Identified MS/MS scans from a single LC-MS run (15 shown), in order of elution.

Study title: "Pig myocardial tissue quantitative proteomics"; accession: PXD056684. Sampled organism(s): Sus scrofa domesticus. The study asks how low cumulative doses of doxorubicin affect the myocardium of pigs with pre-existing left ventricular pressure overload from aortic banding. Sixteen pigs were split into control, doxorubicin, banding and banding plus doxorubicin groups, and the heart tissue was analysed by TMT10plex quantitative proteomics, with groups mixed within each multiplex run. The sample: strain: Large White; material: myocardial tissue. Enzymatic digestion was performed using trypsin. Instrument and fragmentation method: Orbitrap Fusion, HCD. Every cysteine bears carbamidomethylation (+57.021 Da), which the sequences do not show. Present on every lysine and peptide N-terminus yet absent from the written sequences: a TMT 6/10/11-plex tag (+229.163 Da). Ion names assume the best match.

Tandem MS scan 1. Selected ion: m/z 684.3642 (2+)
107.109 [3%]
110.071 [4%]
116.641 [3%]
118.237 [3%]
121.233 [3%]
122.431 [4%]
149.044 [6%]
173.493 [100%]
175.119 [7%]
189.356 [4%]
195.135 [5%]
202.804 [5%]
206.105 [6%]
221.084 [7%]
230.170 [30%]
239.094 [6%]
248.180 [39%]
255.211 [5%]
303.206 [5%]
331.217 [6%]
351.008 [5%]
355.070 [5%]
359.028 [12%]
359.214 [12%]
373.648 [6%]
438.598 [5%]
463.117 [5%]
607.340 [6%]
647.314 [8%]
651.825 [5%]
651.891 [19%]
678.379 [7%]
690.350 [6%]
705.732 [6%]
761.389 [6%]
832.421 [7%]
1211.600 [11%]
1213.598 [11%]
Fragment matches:
mz,ion
607.340,y(3) +ACK
678.379,y(4) +A
359.214,b(1) +E
690.350,b(4) +TTE
761.389,b(5) +A
832.421,b(6) +A
331.217,a(1)
230.170,whole tag
Plausible peptides:
  ETTEAACK	very likely
Formula: C51[13C]8H100N12[15N]2O20S; Intensity explained: 21%; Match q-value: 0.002

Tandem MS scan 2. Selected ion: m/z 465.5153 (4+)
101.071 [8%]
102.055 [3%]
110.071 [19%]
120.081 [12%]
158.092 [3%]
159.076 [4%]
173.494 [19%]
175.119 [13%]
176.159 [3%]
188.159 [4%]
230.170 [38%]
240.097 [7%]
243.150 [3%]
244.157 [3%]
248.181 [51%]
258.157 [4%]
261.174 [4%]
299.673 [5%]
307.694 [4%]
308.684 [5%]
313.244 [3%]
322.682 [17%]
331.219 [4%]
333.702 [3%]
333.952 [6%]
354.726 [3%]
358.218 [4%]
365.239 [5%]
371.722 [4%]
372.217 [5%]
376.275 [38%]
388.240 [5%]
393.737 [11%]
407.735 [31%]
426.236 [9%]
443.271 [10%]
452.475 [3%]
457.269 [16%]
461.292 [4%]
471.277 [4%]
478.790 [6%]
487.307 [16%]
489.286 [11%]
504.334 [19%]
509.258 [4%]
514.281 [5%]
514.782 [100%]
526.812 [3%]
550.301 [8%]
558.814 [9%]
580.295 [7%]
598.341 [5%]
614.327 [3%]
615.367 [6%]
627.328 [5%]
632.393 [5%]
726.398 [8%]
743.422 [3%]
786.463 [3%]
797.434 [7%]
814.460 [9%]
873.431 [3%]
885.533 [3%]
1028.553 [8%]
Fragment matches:
mz,ion
376.275,y(1) +K
504.334,y(2) +Q
632.393,y(3) +Q
558.814,y(8)²⁺
258.157,b(2)²⁺ +RE
322.682,b(3)²⁺ +E
743.422,b(4) +V
372.217,b(4)²⁺
814.460,b(5) +A
407.735,b(5)²⁺
457.269,b(6)²⁺ +V
1028.553,b(7) +D
514.782,b(7)²⁺
550.301,b(8)²⁺ +A
614.327,b(9)²⁺ +Q
487.307,y(2)-NH3
244.157,y(2)-NH3²⁺
615.367,y(3)-NH3
627.328,b(3)-NH3
726.398,b(4)-NH3
797.434,b(5)-NH3
786.463,a(5)
101.071,immonium Q
102.055,immonium E
230.170,whole tag
Plausible peptides:
  REEVAVDAQQQK	near certain
Formula: C73[13C]8H137N21[15N]2O26; Intensity explained: 57%; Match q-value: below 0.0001

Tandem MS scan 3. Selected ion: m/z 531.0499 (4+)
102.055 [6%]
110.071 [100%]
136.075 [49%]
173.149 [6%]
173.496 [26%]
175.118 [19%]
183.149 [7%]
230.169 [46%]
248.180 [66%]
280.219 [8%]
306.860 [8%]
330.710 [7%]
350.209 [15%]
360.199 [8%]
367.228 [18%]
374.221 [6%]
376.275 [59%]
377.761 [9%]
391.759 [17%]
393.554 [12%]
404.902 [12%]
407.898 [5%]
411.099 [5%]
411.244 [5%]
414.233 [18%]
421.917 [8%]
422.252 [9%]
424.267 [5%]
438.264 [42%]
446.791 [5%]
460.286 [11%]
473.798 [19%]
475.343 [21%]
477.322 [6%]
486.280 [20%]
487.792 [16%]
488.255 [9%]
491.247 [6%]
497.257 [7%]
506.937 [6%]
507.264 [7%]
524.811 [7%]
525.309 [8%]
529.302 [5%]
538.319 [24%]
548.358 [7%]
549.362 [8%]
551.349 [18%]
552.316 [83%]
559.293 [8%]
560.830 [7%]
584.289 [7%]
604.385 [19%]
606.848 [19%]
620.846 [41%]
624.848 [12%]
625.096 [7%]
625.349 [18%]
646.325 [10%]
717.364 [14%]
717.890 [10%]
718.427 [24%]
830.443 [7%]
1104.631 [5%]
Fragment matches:
mz,ion
376.275,y(1) +K
475.343,y(2) +V
604.385,y(3) +E
718.427,y(4) +N
438.264,b(3)²⁺ +KQC
487.792,b(4)²⁺ +V
552.316,b(5)²⁺ +E
620.846,b(6)²⁺ +H
414.233,b(6)³⁺
102.055,immonium E
110.071,immonium H
136.075,immonium Y
230.169,whole tag
Plausible peptides:
  KQCVEHYNEVK	near certain
Formula: C85[13C]12H156N21[15N]3O26S; Intensity explained: 48%; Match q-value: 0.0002

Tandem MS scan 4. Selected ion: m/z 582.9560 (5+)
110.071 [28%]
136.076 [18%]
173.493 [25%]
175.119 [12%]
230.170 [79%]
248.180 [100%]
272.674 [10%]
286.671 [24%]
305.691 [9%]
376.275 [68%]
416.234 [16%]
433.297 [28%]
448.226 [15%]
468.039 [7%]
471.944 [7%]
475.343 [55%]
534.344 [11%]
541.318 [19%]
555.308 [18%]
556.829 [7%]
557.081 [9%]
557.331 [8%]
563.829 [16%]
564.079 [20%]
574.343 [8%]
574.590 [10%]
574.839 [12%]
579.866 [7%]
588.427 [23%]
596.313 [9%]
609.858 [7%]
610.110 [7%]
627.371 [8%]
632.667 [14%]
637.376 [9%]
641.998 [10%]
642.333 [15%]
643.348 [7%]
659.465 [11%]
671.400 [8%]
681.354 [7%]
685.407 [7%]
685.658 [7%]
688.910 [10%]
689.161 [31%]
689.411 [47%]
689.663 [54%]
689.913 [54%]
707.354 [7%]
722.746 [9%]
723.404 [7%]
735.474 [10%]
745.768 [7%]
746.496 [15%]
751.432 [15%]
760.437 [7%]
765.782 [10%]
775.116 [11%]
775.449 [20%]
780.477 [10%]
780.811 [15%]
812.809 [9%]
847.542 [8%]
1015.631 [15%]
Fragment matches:
mz,ion
376.275,y(1) +K
475.343,y(2) +V
588.427,y(3) +L
659.465,y(4) +A
746.496,y(5) +S
847.542,y(6) +T
1015.631,y(8) +PA
735.474,y(10)²⁺ +PK
780.477,y(17)³⁺
416.234,b(2) +AD
286.671,b(3)²⁺ +R
751.432,b(16)³⁺
775.116,b(17)³⁺ +A
812.809,b(18)³⁺ +L
555.308,b(3)-NH3
723.404,b(5)-NH3
230.170,whole tag
775.449,b(17)³⁺ M+1
780.811,y(17)³⁺ M+1
Plausible peptides:
  ADRPATGEGKPKPATSALVK	near certain
Formula: C118[13C]16H228N30[15N]4O36; Intensity explained: 37%; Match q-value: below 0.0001

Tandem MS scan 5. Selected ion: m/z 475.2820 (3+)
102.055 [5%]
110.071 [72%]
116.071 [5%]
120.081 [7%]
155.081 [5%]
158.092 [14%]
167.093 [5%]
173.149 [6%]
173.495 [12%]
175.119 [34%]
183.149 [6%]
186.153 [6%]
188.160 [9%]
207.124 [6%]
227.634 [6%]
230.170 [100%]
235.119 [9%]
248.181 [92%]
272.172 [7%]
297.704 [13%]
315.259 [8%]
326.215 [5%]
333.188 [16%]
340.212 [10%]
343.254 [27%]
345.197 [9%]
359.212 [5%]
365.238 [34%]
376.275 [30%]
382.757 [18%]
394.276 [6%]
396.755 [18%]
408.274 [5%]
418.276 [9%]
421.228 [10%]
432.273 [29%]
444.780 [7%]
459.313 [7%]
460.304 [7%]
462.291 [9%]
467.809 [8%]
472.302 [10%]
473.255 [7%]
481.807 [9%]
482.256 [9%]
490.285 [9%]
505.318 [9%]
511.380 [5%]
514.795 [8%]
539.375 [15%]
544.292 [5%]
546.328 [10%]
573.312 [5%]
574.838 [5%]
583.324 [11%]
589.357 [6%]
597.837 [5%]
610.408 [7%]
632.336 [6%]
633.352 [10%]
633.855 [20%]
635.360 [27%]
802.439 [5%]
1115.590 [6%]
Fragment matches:
mz,ion
175.119,y(1) +R
359.212,b(1) +E
432.273,b(3)²⁺ +FK
481.807,b(4)²⁺ +V
158.092,y(1)-NH3
102.055,immonium E
120.081,immonium F
230.170,whole tag
Plausible peptides:
  EFKVTDAR	very likely
Formula: C58[13C]8H108N14[15N]2O18; Intensity explained: 22%; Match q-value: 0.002

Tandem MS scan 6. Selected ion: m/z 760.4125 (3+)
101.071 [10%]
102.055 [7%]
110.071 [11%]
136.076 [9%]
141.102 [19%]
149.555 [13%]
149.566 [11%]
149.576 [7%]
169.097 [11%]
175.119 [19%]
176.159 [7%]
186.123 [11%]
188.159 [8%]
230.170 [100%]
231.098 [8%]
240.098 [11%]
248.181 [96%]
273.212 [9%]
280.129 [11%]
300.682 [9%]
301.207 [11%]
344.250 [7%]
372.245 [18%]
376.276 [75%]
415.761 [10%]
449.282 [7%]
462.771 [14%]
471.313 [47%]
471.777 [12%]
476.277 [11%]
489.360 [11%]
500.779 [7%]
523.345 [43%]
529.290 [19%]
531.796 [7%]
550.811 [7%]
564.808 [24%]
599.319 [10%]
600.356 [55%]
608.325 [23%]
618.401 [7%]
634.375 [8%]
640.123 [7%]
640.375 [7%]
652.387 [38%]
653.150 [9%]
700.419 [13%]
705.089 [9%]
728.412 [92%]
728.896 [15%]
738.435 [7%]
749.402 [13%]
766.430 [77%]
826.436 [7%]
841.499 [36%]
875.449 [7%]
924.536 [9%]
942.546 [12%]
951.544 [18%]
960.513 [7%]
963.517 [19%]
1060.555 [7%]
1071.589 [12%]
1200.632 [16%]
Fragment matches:
mz,ion
376.276,y(1) +K
728.412,b(5)
841.499,b(6) +L
942.546,b(7) +T
1071.589,b(8) +E
924.536,b(7)-H2O
700.419,a(5)
101.071,immonium Q
102.055,immonium E
230.170,whole tag
Plausible peptides:
  DIVGNLTELESEVQM[+15.9949]K	very likely
Formula: C92[13C]8H169N21[15N]2O34S; Intensity explained: 29%; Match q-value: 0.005

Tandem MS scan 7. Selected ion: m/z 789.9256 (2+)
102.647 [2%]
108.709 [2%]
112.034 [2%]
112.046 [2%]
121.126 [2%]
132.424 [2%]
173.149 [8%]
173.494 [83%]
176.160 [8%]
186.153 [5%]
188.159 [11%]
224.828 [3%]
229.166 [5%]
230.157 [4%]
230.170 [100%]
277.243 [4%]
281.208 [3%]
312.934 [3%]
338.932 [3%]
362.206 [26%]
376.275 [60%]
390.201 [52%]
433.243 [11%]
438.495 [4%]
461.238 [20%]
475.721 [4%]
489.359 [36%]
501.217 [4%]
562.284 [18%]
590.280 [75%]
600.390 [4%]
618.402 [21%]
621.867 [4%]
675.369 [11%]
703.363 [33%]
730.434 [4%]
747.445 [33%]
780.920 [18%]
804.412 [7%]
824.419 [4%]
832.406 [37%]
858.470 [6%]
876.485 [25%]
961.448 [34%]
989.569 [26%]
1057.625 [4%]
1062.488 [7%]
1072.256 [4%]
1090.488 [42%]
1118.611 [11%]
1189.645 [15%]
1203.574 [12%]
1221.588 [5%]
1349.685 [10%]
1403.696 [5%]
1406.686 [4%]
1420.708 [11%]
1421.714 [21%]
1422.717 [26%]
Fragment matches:
mz,ion
376.275,y(1) +K
489.359,y(2) +L
618.402,y(3) +E
747.445,y(4) +E
876.485,y(5) +E
989.569,y(6) +L
1118.611,y(7) +E
1189.645,y(8) +A
390.201,b(1) +C
461.238,b(2) +A
590.280,b(3) +E
703.363,b(4) +L
832.406,b(5) +E
961.448,b(6) +E
1090.488,b(7) +E
1203.574,b(8) +L
600.390,y(3)-H2O
858.470,y(5)-H2O
362.206,a(1)
433.243,a(2)
562.284,a(3)
675.369,a(4)
804.412,a(5)
1062.488,a(7)
780.920,p-H2O²⁺
501.217,ELEE internal
230.170,whole tag
Plausible peptides:
  CAELEEELK	near certain
Formula: C62[13C]8H117N13[15N]2O23S; Intensity explained: 74%; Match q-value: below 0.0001

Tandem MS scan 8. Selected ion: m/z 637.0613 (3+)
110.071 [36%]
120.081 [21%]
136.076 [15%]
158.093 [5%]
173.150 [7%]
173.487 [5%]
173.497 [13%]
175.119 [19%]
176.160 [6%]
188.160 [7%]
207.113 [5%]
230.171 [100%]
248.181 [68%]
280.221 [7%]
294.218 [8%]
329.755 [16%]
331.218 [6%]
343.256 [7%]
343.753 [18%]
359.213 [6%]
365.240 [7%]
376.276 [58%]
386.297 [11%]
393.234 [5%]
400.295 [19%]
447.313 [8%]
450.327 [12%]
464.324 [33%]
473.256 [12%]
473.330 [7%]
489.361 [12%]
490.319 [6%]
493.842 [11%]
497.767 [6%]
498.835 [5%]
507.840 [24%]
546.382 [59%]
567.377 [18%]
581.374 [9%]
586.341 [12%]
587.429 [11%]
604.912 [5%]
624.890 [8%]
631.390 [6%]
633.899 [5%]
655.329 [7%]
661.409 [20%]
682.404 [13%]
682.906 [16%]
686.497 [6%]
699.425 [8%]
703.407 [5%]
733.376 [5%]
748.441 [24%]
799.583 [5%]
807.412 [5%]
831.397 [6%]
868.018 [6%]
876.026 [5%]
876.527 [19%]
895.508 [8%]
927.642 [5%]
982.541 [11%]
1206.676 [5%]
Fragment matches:
mz,ion
376.276,y(1) +K
489.361,y(2) +L
546.382,y(3) +G
661.409,y(4) +D
748.441,y(5) +S
895.508,y(6) +F
982.541,y(7) +S
587.429,b(1) +K
294.218,b(1)²⁺
686.497,b(2) +V
343.753,b(2)²⁺
799.583,b(3) +L
400.295,b(3)²⁺
927.642,b(4) +Q
464.324,b(4)²⁺
507.840,b(5)²⁺ +S
581.374,b(6)²⁺ +F
624.890,b(7)²⁺ +S
682.404,b(8)²⁺ +D
498.835,b(5)-H2O²⁺
631.390,p-NH3³⁺
120.081,immonium F
230.171,whole tag
682.906,b(8)²⁺ M+1
Plausible peptides:
  KVLQSFSDGLK	near certain
Formula: C79[13C]12H152N17[15N]3O23; Intensity explained: 54%; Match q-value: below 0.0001

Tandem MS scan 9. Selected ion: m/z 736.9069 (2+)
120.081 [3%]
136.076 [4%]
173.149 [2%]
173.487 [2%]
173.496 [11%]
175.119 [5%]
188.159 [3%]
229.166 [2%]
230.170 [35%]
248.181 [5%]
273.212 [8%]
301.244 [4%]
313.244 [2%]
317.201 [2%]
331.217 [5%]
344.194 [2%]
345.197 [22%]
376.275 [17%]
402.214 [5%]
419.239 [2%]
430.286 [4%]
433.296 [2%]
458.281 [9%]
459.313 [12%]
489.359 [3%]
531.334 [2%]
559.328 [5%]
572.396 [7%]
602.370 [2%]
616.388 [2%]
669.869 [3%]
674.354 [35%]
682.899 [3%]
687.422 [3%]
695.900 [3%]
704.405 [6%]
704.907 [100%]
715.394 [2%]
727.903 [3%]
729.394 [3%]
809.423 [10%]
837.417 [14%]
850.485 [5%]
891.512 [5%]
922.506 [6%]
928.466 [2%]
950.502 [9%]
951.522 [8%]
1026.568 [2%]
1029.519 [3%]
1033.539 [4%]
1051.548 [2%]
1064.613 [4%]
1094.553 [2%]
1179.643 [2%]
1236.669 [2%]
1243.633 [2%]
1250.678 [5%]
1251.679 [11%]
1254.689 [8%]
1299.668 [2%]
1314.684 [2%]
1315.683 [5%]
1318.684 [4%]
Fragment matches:
mz,ion
175.119,y(1) +R
419.239,y(3) +PF
928.466,y(8)
1029.519,y(9) +T
331.217,b(1) +T
616.388,b(4) +ITA
687.422,b(5) +A
891.512,b(7) +FG
402.214,y(3)-NH3
727.903,p-H2O²⁺
120.081,immonium F
136.076,immonium Y
230.170,whole tag
Plausible peptides:
  TITAAFGYPFR	very likely
Formula: C68[13C]4H106N15[15N]O17; Intensity explained: 16%; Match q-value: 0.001

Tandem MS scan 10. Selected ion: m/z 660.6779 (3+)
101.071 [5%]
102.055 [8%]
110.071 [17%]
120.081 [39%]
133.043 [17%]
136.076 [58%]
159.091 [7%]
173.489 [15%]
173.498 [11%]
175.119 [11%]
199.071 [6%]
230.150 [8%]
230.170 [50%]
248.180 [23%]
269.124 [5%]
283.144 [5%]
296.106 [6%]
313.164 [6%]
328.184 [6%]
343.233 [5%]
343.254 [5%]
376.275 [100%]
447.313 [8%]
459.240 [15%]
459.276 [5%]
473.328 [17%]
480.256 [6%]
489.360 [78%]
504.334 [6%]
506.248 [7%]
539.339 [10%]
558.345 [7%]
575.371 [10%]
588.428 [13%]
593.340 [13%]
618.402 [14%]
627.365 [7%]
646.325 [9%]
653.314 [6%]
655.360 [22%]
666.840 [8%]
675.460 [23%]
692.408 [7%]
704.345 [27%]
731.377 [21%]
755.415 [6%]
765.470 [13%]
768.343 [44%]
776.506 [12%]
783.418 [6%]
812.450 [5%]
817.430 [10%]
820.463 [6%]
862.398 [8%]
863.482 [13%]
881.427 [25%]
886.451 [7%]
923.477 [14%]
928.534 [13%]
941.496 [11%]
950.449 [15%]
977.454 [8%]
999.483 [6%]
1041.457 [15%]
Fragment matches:
mz,ion
376.275,y(1) +K
489.360,y(2) +L
588.428,y(3) +V
675.460,y(4) +S
776.506,y(5) +T
506.248,b(2) +M[+15.9949]E
653.314,b(3) +F
768.343,b(4) +D
881.427,b(5) +I
1041.457,b(6) +C
655.360,y(9)-H2O²⁺
704.345,b(4)-CH4SO
817.430,b(5)-CH4SO
977.454,b(6)-CH4SO
102.055,immonium E
120.081,immonium F
133.043,immonium C(cam)
136.076,immonium Y
230.170,whole tag
Plausible peptides:
  M[+15.9949]EFDICYTSVLK	near certain
Formula: C83[13C]8H144N16[15N]2O26S2; Intensity explained: 57%; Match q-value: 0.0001
Likely interfering peptide: ETADTDTAEQVIASFR, 3+, precursor 661.67. Ions: y(1) 175.119, y(4) 480.256, y(5) 593.340, b(4) 646.325, y(6) 692.408, y(7) 820.463, b(6) 862.398

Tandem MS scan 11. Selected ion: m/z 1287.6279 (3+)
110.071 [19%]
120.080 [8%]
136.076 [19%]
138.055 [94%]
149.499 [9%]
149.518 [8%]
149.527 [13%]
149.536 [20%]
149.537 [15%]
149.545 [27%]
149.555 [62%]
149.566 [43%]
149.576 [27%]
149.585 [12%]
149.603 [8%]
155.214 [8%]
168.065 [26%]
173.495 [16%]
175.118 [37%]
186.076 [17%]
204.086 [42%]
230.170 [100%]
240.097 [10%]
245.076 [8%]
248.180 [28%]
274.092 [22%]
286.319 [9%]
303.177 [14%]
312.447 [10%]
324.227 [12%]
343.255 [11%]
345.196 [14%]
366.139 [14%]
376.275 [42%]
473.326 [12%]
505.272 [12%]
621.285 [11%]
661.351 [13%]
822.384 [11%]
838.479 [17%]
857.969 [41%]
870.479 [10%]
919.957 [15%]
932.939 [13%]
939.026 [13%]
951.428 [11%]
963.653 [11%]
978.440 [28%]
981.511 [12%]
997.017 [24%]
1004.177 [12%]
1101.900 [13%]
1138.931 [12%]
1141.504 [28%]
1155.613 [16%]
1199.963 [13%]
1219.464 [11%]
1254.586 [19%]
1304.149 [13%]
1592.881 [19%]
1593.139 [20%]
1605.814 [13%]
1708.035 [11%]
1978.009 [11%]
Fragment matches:
mz,ion
175.118,y(1) +R
870.479,y(8)
857.969,y(16)²⁺
997.017,y(18)²⁺ +YD
1304.149,y(24)²⁺
345.196,b(1) +D
978.440,b(7)
1141.504,b(8) +Y
1254.586,b(9) +I
120.080,immonium F
136.076,immonium Y
230.170,whole tag
Plausible peptides:
  DGSCTVEYIPFTPGDYDVNITFGGRPIPGSPFR	very likely
Formula: C172[13C]4H259N42[15N]O53S; Intensity explained: 26%; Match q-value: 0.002

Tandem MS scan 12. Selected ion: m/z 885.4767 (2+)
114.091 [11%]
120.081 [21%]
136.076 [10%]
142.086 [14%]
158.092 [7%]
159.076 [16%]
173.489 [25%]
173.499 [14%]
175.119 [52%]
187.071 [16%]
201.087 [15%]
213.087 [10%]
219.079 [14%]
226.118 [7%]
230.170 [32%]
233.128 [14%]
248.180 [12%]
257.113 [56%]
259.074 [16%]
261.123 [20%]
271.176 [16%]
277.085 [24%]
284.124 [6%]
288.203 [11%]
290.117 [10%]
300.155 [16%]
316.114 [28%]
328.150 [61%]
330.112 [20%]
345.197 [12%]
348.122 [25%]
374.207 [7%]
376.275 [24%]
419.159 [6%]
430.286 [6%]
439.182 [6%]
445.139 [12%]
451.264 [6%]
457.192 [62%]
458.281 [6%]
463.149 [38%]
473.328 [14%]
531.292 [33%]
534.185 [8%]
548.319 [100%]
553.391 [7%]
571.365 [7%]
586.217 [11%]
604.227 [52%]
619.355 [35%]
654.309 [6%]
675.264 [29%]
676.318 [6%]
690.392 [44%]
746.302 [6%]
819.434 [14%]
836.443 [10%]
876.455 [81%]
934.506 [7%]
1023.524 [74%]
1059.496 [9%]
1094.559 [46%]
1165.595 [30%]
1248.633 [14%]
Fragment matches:
mz,ion
175.119,y(1) +R
288.203,y(2) +L
836.443,y(7)
345.197,b(1) +D
458.281,b(2) +L
571.365,b(3) +L
934.506,b(6) +FTD
158.092,y(1)-NH3
271.176,y(2)-NH3
430.286,a(2)
120.081,immonium F
230.170,whole tag
Plausible peptides:
  DLLFTDACLGFLR	near certain
Formula: C78[13C]4H129N18[15N]O22S; Intensity explained: 13%; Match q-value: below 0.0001

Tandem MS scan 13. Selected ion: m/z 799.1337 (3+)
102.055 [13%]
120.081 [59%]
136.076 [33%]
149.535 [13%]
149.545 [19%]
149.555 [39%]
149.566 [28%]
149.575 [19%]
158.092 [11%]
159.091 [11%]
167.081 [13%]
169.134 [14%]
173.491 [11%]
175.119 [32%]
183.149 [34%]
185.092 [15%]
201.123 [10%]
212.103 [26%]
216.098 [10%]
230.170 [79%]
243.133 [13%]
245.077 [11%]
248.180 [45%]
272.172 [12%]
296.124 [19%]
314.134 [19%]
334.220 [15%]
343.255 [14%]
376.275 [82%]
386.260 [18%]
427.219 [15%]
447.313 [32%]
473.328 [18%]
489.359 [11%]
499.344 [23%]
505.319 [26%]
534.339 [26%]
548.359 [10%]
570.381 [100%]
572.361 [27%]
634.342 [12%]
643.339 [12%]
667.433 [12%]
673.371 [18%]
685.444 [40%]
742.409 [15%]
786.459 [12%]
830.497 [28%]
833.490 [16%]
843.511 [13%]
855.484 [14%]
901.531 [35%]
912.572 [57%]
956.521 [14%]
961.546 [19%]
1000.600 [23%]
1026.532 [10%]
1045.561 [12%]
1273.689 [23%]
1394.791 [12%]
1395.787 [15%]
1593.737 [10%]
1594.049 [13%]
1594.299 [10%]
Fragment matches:
mz,ion
175.119,y(1) +R
534.339,y(4) +FVL
833.490,y(7) +ALD
961.546,y(9) +GA
1273.689,y(12) +PNT
742.409,y(14)²⁺ +PI
572.361,b(3) +QLT
685.444,b(4) +L
912.572,b(7) +LGG
158.092,y(1)-NH3
1045.561,y(10)-NH3
667.433,b(4)-H2O
212.103,GGP internal
120.081,immonium F
230.170,whole tag
Plausible peptides:
  QLTLLGGPIPNTGAALDFVLR	very likely
Formula: C107[13C]4H184N27[15N]O30; Intensity explained: 31%; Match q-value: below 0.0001
Likely interfering peptide: GVLAPYAVPSELLLVEEIPR, 3+, precursor 798.80. Ions: y(2) 272.172, b(2) 386.260, b(3) 499.344, b(4) 570.381, y(5) 643.339, b(6) 830.497, b(7) 901.531, b(8) 1000.600, y(12) 1394.791

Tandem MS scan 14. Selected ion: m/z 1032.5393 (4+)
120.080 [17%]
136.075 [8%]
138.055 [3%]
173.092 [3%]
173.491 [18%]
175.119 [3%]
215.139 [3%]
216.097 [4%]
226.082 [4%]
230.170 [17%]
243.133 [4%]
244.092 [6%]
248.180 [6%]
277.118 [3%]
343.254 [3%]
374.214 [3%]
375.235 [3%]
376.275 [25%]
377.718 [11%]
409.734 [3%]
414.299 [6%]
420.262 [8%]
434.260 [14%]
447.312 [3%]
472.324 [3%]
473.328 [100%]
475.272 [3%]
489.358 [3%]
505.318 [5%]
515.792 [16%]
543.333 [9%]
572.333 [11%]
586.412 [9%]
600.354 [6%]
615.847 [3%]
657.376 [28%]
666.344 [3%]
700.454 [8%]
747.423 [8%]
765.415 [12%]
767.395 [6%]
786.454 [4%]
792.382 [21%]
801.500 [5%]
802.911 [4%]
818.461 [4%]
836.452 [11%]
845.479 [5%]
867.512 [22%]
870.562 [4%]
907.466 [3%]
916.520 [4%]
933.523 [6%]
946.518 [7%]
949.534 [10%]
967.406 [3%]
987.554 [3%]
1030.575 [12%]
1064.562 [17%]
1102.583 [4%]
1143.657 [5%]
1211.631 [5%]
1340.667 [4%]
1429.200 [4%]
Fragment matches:
mz,ion
376.275,y(1) +K
473.328,y(2) +P
586.412,y(3) +I
700.454,y(4) +N
801.500,y(5) +T
543.333,b(3) +VVD
657.376,b(4) +N
867.512,b(6) +PI
1030.575,b(7) +Y
1143.657,b(8) +L
136.075,immonium Y
230.170,whole tag
Plausible peptides:
  VVDNPIYLSDMGAALTGAESHELQDVLEETNIPK	very likely
Formula: C175[13C]8H294N42[15N]2O61S; Intensity explained: 43%; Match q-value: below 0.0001

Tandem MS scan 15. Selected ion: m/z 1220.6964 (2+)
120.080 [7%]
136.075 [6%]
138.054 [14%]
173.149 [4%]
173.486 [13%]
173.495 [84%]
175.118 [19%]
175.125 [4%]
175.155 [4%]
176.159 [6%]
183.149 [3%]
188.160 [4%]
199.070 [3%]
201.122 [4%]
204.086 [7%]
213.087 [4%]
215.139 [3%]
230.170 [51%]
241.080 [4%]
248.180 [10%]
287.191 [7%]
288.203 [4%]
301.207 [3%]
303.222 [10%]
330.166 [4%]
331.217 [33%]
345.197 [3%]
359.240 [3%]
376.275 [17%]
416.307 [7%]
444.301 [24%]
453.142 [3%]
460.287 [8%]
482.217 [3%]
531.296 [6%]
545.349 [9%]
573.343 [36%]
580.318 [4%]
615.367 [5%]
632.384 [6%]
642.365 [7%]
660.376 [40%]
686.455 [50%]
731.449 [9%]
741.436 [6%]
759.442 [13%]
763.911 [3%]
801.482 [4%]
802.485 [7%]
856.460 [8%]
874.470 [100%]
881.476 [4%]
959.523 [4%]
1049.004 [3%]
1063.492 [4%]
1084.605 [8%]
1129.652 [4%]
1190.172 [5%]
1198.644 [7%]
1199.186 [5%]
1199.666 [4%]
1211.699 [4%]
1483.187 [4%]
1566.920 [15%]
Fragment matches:
mz,ion
175.118,y(1) +R
288.203,y(2) +I
359.240,y(3) +A
460.287,y(4) +T
686.455,y(6) +IL
801.482,y(7) +D
1129.652,y(10) +NTI
1566.920,y(15)
331.217,b(1) +T
444.301,b(2) +L
573.343,b(3) +E
660.376,b(4) +S
759.442,b(5) +V
874.470,b(6) +D
1084.605,b(8) +PL
1198.644,b(10) +GG
642.365,b(4)-H2O
741.436,b(5)-H2O
856.460,b(6)-H2O
303.222,a(1)
416.307,a(2)
545.349,a(3)
632.384,a(4)
731.449,a(5)
1211.699,p-H2O²⁺
213.087,DP internal
215.139,TI internal
330.166,LES internal
230.170,whole tag
Plausible peptides:
  TLESVDPLGGLNTIDILTAIR	near certain
Formula: C105[13C]4H187N26[15N]O35; Intensity explained: 65%; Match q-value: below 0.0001